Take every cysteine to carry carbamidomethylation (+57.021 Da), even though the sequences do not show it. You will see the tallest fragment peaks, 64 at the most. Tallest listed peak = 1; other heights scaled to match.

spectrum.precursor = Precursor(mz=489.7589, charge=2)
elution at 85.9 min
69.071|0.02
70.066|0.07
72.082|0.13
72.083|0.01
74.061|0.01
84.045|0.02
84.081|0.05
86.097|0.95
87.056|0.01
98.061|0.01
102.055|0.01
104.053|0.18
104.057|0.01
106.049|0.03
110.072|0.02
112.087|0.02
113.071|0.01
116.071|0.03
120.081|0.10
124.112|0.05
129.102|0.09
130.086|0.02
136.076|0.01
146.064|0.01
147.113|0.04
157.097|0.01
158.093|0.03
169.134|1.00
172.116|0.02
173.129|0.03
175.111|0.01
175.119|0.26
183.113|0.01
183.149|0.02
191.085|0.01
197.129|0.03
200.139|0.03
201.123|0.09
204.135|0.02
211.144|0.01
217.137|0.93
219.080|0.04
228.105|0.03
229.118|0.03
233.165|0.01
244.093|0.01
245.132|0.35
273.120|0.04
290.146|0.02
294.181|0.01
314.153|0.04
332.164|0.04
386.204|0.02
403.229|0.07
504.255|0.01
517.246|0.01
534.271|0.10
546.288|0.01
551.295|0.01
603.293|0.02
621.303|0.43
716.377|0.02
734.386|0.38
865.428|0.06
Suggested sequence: LMISMLDR, probability 0.99
Calculated mass: 977.5038 Da
Source protein: EF-hand domain-containing protein (sri, A0A8P4G3D3)
Residues: 62-69
Neutral mass: 977.503 Da
Order not fixed by the main ion series: none
Annotation: 175.119 is y1, 290.146 is y2, 403.229 is y3, 534.271 is y4, 621.303 is y5, 734.386 is y6, 865.428 is y7, 245.132 is b2, 158.093 is y1-NH3, 273.120 is y2-NH3, 386.204 is y3-NH3, 517.246 is y4-NH3, 603.293 is y5-H2O, 716.377 is y6-H2O, 217.137 is a2, 173.129 is int(IS-CO), 183.113 is int(IS-H2O), 191.085 is int(SM-CO), 201.123 is int(IS), 219.080 is int(SM), 229.118 is int(LD), 314.153 is int(MIS-H2O), 332.164 is int(MIS), 86.097 is imm L/I, 104.053 is imm M, 112.087 is imm R-NH3

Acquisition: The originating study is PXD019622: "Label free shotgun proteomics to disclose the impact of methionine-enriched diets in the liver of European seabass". This one is from Dicentrarchus labrax. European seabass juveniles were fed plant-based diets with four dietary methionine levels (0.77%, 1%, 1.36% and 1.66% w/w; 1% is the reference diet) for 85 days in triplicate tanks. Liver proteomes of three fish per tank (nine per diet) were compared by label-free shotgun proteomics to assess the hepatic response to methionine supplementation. Conditions of this sample: material: liver; time: 85 days of feeding. Protein digestion was performed with trypsin. The data come from Q Exactive.